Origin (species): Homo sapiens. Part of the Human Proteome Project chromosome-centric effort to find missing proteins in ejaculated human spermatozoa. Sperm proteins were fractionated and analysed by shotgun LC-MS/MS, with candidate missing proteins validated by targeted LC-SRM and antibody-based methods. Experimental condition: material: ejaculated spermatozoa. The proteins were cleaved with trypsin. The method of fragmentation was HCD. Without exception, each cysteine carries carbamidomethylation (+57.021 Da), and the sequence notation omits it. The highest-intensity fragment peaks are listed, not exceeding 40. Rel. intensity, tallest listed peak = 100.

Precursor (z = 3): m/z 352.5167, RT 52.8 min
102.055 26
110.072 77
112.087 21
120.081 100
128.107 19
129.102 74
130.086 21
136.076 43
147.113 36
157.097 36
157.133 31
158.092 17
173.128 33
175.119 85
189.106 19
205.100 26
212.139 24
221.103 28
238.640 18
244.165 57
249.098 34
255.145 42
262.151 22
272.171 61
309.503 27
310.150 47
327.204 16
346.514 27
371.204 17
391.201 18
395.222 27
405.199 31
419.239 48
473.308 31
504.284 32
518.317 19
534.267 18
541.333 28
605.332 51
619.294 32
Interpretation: EHRVDFPR
Est. probability: 99%
Close rivals: none
Modifications: none
Molecular formula: C46H70N16O13
Precursor mass error: -2.4 ppm
Intensity explained: 52%
Bond coverage: 6 of 7
Source protein: Testis-specific serine/threonine-protein kinase 2 (TSSK2, Q96PF2)
Protein positions: 230-237
Annotation:
* 120.08 = imm F
* 175.12 = y1
* 110.07 = imm H
* 272.17 = y2
* 419.24 = y3
* 310.15 = b5-H2O^2+
* 255.15 = y2-NH3
* 249.10 = b2-H2O
* 619.29 = b5-H2O
* 405.20 = b3-H2O
* 346.51 = p-H2O^3+
* 395.22 = y6^2+
* 309.50 = y7^3+
* 102.06 = a1
* 112.09 = imm R-NH3
* 534.27 = y4
* 158.09 = y1-NH3
* 371.20 = internal RVD